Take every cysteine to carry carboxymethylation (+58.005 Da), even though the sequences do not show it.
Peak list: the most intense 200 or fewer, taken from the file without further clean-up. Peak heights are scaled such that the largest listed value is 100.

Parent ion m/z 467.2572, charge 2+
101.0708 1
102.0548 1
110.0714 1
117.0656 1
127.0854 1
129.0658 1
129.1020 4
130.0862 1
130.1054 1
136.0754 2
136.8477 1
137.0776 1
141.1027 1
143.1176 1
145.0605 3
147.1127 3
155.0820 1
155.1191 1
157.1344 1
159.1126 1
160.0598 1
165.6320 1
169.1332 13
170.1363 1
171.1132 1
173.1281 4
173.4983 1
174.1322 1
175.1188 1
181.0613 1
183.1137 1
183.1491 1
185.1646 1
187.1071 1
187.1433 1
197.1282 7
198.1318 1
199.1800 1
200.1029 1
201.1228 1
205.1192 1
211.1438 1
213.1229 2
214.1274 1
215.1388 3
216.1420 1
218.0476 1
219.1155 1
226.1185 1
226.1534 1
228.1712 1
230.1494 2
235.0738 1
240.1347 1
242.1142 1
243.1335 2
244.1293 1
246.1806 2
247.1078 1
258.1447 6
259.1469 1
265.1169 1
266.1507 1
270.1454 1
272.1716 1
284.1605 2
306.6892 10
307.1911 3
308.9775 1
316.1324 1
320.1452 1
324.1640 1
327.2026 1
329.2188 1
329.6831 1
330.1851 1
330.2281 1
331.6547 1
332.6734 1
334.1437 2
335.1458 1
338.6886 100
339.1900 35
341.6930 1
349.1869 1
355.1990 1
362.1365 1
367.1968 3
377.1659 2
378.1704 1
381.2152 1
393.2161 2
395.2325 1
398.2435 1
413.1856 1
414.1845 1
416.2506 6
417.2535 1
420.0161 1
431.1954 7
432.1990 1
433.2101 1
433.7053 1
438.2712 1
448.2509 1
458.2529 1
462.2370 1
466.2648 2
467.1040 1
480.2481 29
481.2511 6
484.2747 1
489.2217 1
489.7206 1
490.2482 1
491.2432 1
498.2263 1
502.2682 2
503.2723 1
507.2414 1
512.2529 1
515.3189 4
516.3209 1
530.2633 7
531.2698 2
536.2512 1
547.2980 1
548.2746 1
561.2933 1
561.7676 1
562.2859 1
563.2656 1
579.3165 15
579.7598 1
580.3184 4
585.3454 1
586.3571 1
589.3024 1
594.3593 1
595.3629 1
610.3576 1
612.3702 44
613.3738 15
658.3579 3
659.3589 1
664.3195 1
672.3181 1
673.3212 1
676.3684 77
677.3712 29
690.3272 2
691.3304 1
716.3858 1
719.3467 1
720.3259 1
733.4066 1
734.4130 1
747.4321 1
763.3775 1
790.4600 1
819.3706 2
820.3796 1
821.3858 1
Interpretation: SGIPVSM(+15.99)VK - 99%
Modifications: oxidation on M7
Elemental formula: C40H72N10O13S
Bond coverage: 7 of 8
Organism: Sus scrofa
Measured neutral mass: 932.500 Da
Ion assignments: 147.11 -> y1, 246.18 -> y2, 393.22 -> y3, 480.25 -> y4, 579.32 -> y5, 676.37 -> y6, 338.69 -> y6(2+), 395.23 -> y7(2+), 145.06 -> b2, 258.14 -> b3, 355.20 -> b4, 129.10 -> y1-H2O, 130.09 -> y1-NH3, 228.17 -> y2-H2O, 329.22 -> y3-CH4SO, 416.25 -> y4-CH4SO, 462.24 -> y4-H2O, 515.32 -> y5-CH4SO, 562.29 -> y5-NH3, 612.37 -> y6-CH4SO, 658.36 -> y6-H2O, 306.69 -> y6-CH4SO(2+), 329.68 -> y6-H2O(2+), 240.13 -> b3-H2O, 117.07 -> a2, 230.15 -> a3, 327.20 -> a4, 458.25 -> precursor-H2O(2+), 143.12 -> int GI-CO, 159.11 -> int VS-CO, 169.13 -> int PV-CO, 171.11 -> int GI, 183.15 -> int IP-CO, 187.11 -> int VS, 197.13 -> int PV, 211.14 -> int IP, 235.07 -> int SM(+15.99), 266.15 -> int PVS-H2O, 284.16 -> int PVS, 316.13 -> int VSM(+15.99)-H2O, 334.14 -> int VSM(+15.99), 431.20 -> int PVSM(+15.99), 433.21 -> int VSM(+15.99)V, 530.26 -> int PVSM(+15.99)V, 130.11 -> y1-H2O isotope, 170.14 -> int PV-CO isotope, 198.13 -> int PV isotope, 259.15 -> b3 isotope, 307.19 -> y6-CH4SO(2+) isotope, 330.19 -> y6-H2O(2+) isotope, 335.15 -> int VSM(+15.99) isotope, 339.19 -> y6(2+) isotope, 417.25 -> y4-CH4SO isotope, 432.20 -> int PVSM(+15.99) isotope, 481.25 -> y4 isotope, 516.32 -> y5-CH4SO isotope, 531.27 -> int PVSM(+15.99)V isotope, 580.32 -> y5 isotope, 613.37 -> y6-CH4SO isotope, 659.36 -> y6-H2O isotope, 677.37 -> y6 isotope

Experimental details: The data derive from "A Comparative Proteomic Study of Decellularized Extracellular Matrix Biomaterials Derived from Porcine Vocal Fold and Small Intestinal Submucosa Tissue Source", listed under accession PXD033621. The analysed material came from Sus scrofa. Sample conditions: material: vocal fold; treatment: native (not decellularized). Digestion enzyme: trypsin. The instrument in this experiment was Orbitrap Fusion.